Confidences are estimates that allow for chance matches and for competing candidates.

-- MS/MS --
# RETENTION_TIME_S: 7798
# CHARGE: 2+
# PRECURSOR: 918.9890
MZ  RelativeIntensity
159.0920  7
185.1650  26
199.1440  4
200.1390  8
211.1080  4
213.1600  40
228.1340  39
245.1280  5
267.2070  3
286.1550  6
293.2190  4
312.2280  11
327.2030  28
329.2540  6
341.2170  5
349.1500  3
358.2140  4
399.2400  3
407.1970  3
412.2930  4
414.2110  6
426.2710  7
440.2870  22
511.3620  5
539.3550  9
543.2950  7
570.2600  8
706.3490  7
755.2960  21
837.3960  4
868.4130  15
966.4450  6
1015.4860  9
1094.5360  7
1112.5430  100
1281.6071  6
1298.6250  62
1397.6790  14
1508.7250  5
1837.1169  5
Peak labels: imm. W at 159.0920, a2 at 185.1650, int VV at 199.1440, int VQ-CO at 200.1390, b2 at 213.1600, int VQ at 228.1340, int PF at 245.1280, int VW at 286.1550, b3 at 312.2280, int VVQ at 327.2030, int GQY at 349.1500, int PFL at 358.2140, y3 at 407.1970, a4 at 412.2930, int QVW at 414.2110, int VVQV at 426.2710, b4 at 440.2870, a5 at 511.3620, b5 at 539.3550, int PFLGQ at 543.2950, y4 at 570.2600, y8 at 1015.4860, y9-H2O at 1094.5360, y9 at 1112.5430, y10-NH3 at 1281.6071, y10 at 1298.6250, y11 at 1397.6790, y12-NH3 at 1508.7250
Peptide call: IVVQVWPFLGQYMEK
Match confidence: 0.99
Chemical formula: C89H133N19O21S; Precursor mass error: -0.5 ppm; Explained intensity: 85%; Protein: Extended synaptotagmin-1 (Esyt1, Q9Z1X1); Protein positions: 137-151; Taxon: Rattus norvegicus; Neutral mass: 1835.963 Da; Residues the ladder does not order: I1-V2, F8-Q11, M13-K15

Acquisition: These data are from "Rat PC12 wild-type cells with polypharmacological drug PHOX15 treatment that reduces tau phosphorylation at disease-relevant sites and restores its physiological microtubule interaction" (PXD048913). The sample was prepared from Rattus norvegicus. The proteins were cleaved with trypsin. Mass spectrometer used: Q Exactive.